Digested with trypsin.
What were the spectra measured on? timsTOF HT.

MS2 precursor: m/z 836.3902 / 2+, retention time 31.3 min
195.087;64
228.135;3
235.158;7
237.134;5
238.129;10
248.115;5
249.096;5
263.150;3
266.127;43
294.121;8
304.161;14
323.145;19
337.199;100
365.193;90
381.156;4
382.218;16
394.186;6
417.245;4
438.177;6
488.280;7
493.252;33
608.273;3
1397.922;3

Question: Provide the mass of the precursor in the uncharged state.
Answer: (m/z − 1.00728) × 2 = 1670.766 Da.

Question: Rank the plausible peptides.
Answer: VAGHQDEFGNEALQ[Deamidated]R
Confidence: high
Other possibilities: VAGHQDEFGNEALQR[Deamidated], very low

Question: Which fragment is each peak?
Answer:
337.199  a(4)
365.193  b(4)
266.127  int AGH
493.252  b(5)
323.145  int GHQ
304.161  y(2)
488.280  y(4)
417.245  y(3)
228.135  b(3)
608.273  b(6)

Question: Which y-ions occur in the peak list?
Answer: y2, y3 and y4.

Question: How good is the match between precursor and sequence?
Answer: The deviation from the calculated m/z of 836.3897 is +0.6 ppm.

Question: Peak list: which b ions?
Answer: b3, b4, b5 and b6.